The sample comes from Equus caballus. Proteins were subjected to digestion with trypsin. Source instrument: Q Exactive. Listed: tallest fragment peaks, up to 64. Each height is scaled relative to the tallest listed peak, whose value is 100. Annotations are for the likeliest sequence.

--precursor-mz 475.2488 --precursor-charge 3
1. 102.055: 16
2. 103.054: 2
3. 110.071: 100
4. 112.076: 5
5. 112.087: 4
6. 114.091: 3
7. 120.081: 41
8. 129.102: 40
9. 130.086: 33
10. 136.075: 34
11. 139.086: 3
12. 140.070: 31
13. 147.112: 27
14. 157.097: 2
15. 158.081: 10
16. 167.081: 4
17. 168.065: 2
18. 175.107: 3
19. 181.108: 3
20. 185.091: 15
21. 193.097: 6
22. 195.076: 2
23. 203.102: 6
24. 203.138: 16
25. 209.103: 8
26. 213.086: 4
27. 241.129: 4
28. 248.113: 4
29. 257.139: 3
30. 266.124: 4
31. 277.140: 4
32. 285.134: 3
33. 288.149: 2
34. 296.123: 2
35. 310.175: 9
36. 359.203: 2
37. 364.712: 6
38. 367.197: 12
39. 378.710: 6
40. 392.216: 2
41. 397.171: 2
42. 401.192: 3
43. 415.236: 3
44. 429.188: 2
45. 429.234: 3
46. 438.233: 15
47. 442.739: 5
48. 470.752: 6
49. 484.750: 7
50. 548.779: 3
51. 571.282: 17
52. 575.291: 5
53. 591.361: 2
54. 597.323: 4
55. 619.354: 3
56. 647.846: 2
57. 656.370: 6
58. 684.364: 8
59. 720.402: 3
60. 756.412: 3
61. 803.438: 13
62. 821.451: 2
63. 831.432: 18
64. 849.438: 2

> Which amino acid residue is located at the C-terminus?
K (lysine).

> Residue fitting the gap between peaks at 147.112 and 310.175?
Delta = 163.063; match: tyrosine (Y) (residue mass 163.063).

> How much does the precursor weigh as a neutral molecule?
The expression (m/z − 1.00728) × 3 evaluates to 1422.725 Da.

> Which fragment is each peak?
147.112 → y1+
310.175 → y2+
367.197 → y3+
438.233 → y4+
575.291 → y5+
288.149 → y5++
597.323 → y10++
647.846 → y11++
849.438 → b7+
129.102 → y1-H2O+
130.086 → y1-NH3+
213.086 → b2-H2O+
571.282 → b5-H2O+
684.364 → b6-H2O+
831.432 → b7-H2O+
484.750 → b8-H2O++
548.779 → b10-H2O++
102.055 → a1+
203.102 → a2+
821.451 → a7+
181.108 → internal HA-CO
209.103 → internal HA
257.139 → internal FH-CO
266.124 → internal HAG
285.134 → internal FH
359.203 → internal TTR
429.188 → internal HAGY
110.071 → imm(H)
112.087 → imm(R-NH3)
120.081 → imm(F)
136.075 → imm(Y)

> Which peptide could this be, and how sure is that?
ETTTRLFHAGYK
Probability: 99%

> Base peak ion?
That's imm(H) at m/z 110.071, in other words the immonium ion of histidine.

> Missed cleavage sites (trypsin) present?
1 found, after R5.

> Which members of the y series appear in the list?
y1, y2, y3, y4, y5, y10 and y11.

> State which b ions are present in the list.
b7.